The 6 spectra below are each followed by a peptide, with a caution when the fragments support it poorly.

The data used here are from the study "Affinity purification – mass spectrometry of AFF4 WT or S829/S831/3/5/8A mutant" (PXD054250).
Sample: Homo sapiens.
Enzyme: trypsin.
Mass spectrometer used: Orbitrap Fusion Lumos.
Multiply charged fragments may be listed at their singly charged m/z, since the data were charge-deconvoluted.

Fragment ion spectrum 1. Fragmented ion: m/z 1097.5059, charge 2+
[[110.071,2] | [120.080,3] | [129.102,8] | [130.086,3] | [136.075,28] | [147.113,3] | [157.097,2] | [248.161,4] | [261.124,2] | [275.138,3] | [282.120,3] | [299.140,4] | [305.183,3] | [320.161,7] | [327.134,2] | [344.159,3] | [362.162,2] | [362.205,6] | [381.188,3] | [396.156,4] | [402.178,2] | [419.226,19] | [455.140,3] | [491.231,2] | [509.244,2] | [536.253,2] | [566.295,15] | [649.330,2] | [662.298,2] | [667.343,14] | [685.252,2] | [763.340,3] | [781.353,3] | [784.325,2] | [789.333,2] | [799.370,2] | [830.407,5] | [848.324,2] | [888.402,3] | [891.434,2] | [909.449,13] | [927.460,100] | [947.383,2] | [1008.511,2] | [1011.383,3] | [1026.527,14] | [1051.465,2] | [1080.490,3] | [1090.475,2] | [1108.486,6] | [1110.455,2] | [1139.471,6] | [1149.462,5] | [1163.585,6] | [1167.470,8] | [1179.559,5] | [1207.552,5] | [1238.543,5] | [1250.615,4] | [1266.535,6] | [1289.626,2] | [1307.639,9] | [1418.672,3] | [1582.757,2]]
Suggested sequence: DEKNNTKC[Carbamidomethyl]FEPPQDNQTK selected as M+1
Assignment confidence: less likely, 35%
Not ruled out: something else (more likely than not, 65%)
Measured neutral mass: 2192.997 Da (M+1 peak)
Peak assignments:
  120.080 imm(F)
  129.102 y1-H2O
  130.086 y1-NH3
  147.113 y1
  248.161 y2
  344.159 internal-NQT
  830.407 b7
  909.449 y8-H2O
  927.460 y8
  1238.543 a10
  1266.535 b10

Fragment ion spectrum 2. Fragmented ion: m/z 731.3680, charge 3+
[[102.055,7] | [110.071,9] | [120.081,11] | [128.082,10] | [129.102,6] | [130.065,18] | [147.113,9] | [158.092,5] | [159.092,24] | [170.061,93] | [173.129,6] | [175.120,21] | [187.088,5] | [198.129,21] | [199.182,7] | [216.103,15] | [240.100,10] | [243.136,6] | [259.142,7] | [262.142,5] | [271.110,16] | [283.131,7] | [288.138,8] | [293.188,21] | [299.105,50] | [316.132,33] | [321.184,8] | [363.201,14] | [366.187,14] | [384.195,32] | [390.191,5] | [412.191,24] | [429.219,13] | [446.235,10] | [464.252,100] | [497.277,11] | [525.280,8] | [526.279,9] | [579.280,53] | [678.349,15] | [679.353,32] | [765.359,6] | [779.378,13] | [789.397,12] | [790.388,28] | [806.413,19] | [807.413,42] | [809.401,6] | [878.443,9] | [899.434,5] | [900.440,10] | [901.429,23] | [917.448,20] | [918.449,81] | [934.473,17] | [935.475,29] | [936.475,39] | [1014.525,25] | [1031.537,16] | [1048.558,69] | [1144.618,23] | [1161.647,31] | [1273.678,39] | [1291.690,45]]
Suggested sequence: MRDFKVTGLTEGLEYEFR selected as M+1
Assignment confidence: about even, 60%
Not ruled out: something else (about even, 40%)
Measured neutral mass: 2191.082 Da (M+1 peak)
Peak assignments:
  102.055 imm(E)
  120.081 imm(F)
  158.092 y1-NH3
  175.120 y1
  678.349 b5
  679.353 b5 isotope
  789.397 b14 2+
  878.443 b7
  918.449 b8-NH3
  935.475 b8
  936.475 b8 isotope
  1031.537 b9-NH3
  1048.558 b9

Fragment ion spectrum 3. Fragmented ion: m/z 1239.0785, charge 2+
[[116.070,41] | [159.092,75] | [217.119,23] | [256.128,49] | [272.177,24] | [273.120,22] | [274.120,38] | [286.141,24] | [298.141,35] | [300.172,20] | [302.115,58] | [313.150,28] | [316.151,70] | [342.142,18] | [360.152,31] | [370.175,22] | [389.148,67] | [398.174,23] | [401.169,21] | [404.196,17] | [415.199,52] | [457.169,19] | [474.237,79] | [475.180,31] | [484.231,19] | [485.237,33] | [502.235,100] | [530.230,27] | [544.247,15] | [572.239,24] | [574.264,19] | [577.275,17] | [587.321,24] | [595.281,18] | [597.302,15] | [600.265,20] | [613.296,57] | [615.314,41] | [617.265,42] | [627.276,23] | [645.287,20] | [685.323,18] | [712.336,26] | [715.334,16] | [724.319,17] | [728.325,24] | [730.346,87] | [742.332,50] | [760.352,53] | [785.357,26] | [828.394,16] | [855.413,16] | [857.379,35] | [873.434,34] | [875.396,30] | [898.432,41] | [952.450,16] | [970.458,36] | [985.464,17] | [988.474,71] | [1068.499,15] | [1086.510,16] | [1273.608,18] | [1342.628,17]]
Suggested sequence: ENSEYFFRVFAENQAGLSDPR selected as M+1
Assignment confidence: about even, 55%
Not ruled out: something else (about even, 45%)
Measured neutral mass: 2476.142 Da (M+1 peak)
Peak assignments:
  272.177 y2
  370.175 y3-NH3
  474.237 y4
  587.321 y5
  760.352 b12 2+
  1068.499 y10-H2O
  1086.510 y10

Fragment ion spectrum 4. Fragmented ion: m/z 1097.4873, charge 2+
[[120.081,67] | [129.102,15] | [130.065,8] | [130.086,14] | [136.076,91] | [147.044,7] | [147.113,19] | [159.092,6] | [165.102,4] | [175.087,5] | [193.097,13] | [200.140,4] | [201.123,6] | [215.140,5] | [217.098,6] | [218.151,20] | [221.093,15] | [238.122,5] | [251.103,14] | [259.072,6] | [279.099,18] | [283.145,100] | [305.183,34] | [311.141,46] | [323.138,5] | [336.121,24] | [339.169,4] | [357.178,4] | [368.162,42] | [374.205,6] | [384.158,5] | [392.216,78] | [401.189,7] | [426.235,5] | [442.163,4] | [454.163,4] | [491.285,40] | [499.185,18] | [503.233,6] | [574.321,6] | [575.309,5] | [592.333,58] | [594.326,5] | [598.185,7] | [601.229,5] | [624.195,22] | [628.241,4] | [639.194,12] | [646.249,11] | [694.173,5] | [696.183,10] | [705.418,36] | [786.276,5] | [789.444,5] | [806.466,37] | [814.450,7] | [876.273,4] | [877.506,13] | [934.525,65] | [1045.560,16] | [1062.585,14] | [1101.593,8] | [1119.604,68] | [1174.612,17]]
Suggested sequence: GGGGGGAGGGGSAPQGC[Carbamidomethyl]KC[Carbamidomethyl]ASLSSAK selected as M+1
Assignment confidence: about even, 50%
Not ruled out: GGGGGGAGGGGSAPQ[Deamidated]GC[Carbamidomethyl]KC[Carbamidomethyl]ASLSSAK (less likely, 10%); something else (about even, 40%)
The 1 Da shift has two readings: isotope or deamidation.
Measured neutral mass: 2192.960 Da (M+1 peak)
Peak assignments under the best match:
  129.102 y1-H2O
  130.086 y1-NH3
  147.113 y1
  200.140 y2-H2O
  201.123 y2-NH3
  218.151 y2
  305.183 y3
  374.205 y4-H2O
  392.216 y4
  574.321 y6-H2O
  575.309 y6-NH3
  592.333 y6

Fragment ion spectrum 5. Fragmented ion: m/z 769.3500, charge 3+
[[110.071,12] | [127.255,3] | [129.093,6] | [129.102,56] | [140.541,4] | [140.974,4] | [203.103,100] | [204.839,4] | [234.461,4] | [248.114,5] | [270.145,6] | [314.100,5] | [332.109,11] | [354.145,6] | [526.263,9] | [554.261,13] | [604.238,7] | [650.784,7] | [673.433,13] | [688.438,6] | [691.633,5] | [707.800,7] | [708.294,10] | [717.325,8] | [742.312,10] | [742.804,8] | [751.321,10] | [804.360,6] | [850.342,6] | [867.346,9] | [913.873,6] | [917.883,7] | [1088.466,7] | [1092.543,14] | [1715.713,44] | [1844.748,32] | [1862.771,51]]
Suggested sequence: LSSEHYSSQSHGNSMTELKPS
Assignment confidence: highly likely, 90%
Elemental formula: C95H148N28O37S
Precursor mass error: +0.0 ppm
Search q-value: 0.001
Measured neutral mass: 2305.028 Da
Specificity: one end was not made by the enzyme
Peak assignments:
  110.071 imm(H)
  203.103 y2
  270.145 b3-H2O
  354.145 internal-SEH
  526.263 a5
  554.261 b5
  650.784 b12 2+
  707.800 b13 2+
  717.325 b6
  742.312 b14-H2O 2+
  742.804 b14-NH3 2+
  751.321 b14 2+
  804.360 b7
  1088.466 b10-H2O
  1715.713 b16-H2O
  1844.748 b17-H2O
  1862.771 b17

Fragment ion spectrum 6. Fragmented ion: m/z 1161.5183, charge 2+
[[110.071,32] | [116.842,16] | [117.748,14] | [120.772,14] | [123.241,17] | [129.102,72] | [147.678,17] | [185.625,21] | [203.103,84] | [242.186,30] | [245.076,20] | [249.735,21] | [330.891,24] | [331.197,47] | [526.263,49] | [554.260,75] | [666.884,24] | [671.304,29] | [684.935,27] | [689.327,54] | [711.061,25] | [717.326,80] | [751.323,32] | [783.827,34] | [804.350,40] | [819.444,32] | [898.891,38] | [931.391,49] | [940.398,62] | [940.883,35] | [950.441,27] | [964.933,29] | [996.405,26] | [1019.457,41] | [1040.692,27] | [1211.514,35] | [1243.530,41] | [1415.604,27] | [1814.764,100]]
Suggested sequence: LSSEHYSSQSHGNSM[Oxidation]TELKPS
Assignment confidence: highly likely, 90%
Elemental formula: C95H148N28O38S
Precursor mass error: -0.4 ppm
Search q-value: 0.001
Measured neutral mass: 2321.022 Da
Specificity: one end was not made by the enzyme
Peak assignments:
  110.071 imm(H)
  203.103 y2
  331.197 y3
  526.263 a5
  554.260 b5
  689.327 a6
  717.326 b6
  751.323 b14 2+
  804.350 b7
  996.405 b18 2+
  1019.457 b9
  1243.530 b11
  1814.764 b17-CH4SO